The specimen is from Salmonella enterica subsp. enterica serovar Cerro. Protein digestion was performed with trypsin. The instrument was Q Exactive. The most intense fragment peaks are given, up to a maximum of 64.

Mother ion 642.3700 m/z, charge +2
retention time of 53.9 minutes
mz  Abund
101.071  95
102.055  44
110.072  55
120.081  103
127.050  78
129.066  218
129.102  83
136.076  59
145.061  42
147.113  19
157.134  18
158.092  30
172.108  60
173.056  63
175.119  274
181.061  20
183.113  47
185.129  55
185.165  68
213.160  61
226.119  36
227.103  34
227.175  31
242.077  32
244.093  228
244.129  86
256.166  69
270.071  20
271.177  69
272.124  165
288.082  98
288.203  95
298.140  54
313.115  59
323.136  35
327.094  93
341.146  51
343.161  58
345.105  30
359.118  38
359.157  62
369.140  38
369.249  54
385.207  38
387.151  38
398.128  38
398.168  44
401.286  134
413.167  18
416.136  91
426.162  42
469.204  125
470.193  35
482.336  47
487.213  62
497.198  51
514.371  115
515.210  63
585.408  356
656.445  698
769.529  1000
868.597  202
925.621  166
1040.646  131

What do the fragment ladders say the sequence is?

The 2+ precursor at m/z 642.3700 corresponds to a neutral mass of 1282.725 Da.

Start at 19.018 (water plus a proton) and follow the y series from the C-terminus:
y1 175.119: +156.101 = R
y2 288.203: +113.084 = L/I
y3 401.286: +113.083 = L/I
y4 514.371: +113.085 = L/I
y5 585.408: +71.037 = A
y6 656.445: +71.037 = A
y7 769.529: +113.084 = L/I
y8 868.597: +99.068 = V
y9 925.621: +57.024 = G
y10 1040.646: +115.025 = a mass that would fit D
Subtract the last y ion from the whole peptide (MH+): 243.09 = a gap that may be D + Q, or E + N, or G + W (this step gives no order)

Reading from the N-terminal end, the b series starts at a proton (1.007):
b? 129.066: +128.059 = a gap that may be Q, or A + G (this step gives no order)
b? 244.093: +115.027 = D
b? 359.118: +115.025 = a mass that would fit D
b? 515.210: +156.092 = a gap that may be R, or G + V (this step gives no order)

Putting the steps together: <gap 128.059>D<gap 115.025>GVLAALLLR. This is not a full sequence. Any L could be I.

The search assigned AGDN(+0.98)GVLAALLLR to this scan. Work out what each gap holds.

The gap of 128.059 is AG, calculated 128.059.
The gap of 115.025 is N(+0.98), calculated 115.027.
The whole peptide comes to 1282.725 Da, against 1282.725 measured.

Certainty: 99%
Peak labels: y7 (769.529) | y6 (656.445) | y5 (585.408) | y1 (175.119) | b3 (244.093) | b2 (129.066) | y8 (868.597) | y9 (925.621) | int(N(+0.98)GV) (272.124) | y3 (401.286) | y10 (1040.646) | y4 (514.371) | int(GDN(+0.98)) (288.082) | a2 (101.071) | y2 (288.203) | y2-NH3 (271.177) | int(LAA) (256.166) | int(VL-CO) (185.165) | b6 (515.210) | int(GD) (173.056) | a6 (487.213) | int(VL) (213.160) | int(LA) (185.129) | int(LAAL) (369.249) | b6-H2O (497.198) | int(GD-CO) (145.061) | int(DN(+0.98)GV) (387.151) | b4 (359.118) | int(N(+0.98)GVL) (385.207) | b5-H2O (398.128) | int(LL) (227.175) | int(GDN(+0.98)G) (345.105) | y1-NH3 (158.092) | int(LA-CO) (157.134)